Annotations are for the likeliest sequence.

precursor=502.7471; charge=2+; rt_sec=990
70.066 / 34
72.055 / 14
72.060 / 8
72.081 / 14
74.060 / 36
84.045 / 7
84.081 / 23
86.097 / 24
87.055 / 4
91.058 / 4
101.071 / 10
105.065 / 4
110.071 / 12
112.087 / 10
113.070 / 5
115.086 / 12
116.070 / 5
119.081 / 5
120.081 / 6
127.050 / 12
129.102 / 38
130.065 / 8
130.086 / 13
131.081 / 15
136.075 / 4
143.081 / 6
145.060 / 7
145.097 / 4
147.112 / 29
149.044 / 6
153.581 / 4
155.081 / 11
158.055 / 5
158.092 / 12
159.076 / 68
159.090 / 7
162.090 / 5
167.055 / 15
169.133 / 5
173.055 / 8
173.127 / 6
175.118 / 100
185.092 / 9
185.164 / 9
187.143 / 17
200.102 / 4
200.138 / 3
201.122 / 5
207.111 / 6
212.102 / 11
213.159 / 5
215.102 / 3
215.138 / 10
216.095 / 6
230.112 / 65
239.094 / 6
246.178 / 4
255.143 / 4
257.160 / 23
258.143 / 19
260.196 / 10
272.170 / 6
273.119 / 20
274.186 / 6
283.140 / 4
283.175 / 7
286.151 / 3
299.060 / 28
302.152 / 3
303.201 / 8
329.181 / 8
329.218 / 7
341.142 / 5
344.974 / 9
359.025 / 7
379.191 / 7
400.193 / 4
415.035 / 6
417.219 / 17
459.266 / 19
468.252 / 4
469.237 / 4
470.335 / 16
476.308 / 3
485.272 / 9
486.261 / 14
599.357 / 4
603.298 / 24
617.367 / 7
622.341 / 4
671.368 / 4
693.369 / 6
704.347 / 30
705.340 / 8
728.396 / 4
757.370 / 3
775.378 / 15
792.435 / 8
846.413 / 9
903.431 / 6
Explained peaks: 175.118 is y1, 417.219 is y3, 603.298 is y4, 302.152 is y4++, 704.347 is y5, 775.378 is y6, 846.413 is y7, 903.431 is y8, 159.076 is b2, 230.112 is b3, 158.092 is y1-NH3, 286.151 is y2-NH3, 400.193 is y3-NH3, 757.370 is y6-H2O, 379.191 is y6-H2O++, 212.102 is b3-H2O, 283.140 is b4-H2O, 74.060 is a1, 131.081 is a2, 200.102 is GAA internal, 84.045 is immonium Q-NH3, 87.055 is immonium N, 101.071 is immonium Q, 112.087 is immonium R-NH3, 159.090 is immonium W
Candidate: TGAATWNQR
Certainty: 0.99
Error: -3.9 ppm
Cleavages seen: 7 of 8
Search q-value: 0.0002
Protein: histidine kinase (NITMOv2_3271, A0A0K2GFN3)
Location: 943-951
Precursor neutral mass: 1003.480 Da
Stretches of unproven order: N7-Q8

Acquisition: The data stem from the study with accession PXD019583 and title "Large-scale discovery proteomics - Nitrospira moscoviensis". Biological source: Nitrospira moscoviensis. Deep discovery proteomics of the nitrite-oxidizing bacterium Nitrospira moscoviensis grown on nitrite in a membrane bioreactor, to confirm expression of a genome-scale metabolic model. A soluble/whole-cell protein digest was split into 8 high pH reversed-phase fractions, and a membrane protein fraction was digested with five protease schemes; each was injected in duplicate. Sample conditions: run type: fraction series; strain: M-1; genome: NZ_CP011801.1; material: cells; medium: NOB mineral salts medium with nitrite; setting: membrane bioreactor, steady state; extract: soluble protein fraction, high pH reversed-phase fractionated; fraction: high pH fraction 3. Digestion: trypsin. The experiment used Q Exactive as its mass spectrometer.